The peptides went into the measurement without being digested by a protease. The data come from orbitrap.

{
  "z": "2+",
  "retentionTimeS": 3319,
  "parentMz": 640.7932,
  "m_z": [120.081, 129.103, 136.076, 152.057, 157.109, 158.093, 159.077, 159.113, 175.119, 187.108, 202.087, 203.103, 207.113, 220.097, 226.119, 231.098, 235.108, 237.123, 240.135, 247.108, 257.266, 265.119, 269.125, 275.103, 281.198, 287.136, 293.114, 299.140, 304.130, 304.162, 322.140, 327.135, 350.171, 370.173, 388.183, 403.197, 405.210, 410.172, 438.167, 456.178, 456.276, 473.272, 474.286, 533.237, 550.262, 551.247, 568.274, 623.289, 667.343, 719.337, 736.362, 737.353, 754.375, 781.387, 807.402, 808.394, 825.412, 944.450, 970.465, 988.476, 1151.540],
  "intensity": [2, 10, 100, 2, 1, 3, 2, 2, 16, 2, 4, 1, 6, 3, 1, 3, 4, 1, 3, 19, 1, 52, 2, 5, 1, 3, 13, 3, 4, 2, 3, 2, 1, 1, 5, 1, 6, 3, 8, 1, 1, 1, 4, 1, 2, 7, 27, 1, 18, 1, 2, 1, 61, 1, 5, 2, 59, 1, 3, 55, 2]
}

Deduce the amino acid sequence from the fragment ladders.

The 2+ precursor at m/z 640.7932 corresponds to a neutral mass of 1279.572 Da.

y ladder (C-terminus first), start = water + proton (19.018):
y1 175.119: +156.101 = R
y2 304.162: +129.043 = E
y3 405.210: +101.048 = T
y4 568.274: +163.064 = Y
y5 667.343: +99.069 = V
y6 754.375: +87.032 = S
y7 825.412: +71.037 = A
y8 988.476: +163.064 = Y
y9 1151.540: +163.064 = Y
MH+ - last y ion: 129.04 = E

Starting from a proton (1.007), the b series reads from the N-terminus:
b2 293.114: +292.107 = a gap that may be E + Y (this step gives no order)
b3 456.178: +163.064 = Y

Peptide: EYYASVYTER | calculated mass: 1279.572 Da.

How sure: confident, 99%
Assigned peaks: 136.076 [imm(Y)], 157.109 [y1-H2O], 158.093 [y1-NH3], 159.077 [int. AS], 159.113 [int. SV-CO], 175.119 [y1], 187.108 [int. SV], 203.103 [int. TE-CO], 207.113 [int. YA-CO], 231.098 [int. TE], 235.108 [int. YA], 265.119 [a2], 275.103 [b2-H2O], 287.136 [y2-NH3], 293.114 [b2], 299.140 [int. YY-CO], 304.130 [int. YAS-H2O], 304.162 [y2], 322.140 [int. YAS], 327.135 [int. YY], 350.171 [int. SVY], 388.183 [y3-NH3], 405.210 [y3], 438.167 [b3-H2O], 456.178 [b3], 550.262 [y4-H2O], 551.247 [y4-NH3], 568.274 [y4], 667.343 [y5], 736.362 [y6-H2O], 737.353 [y6-NH3], 754.375 [y6], 807.402 [y7-H2O], 825.412 [y7], 970.465 [y8-H2O], 988.476 [y8], 1151.540 [y9]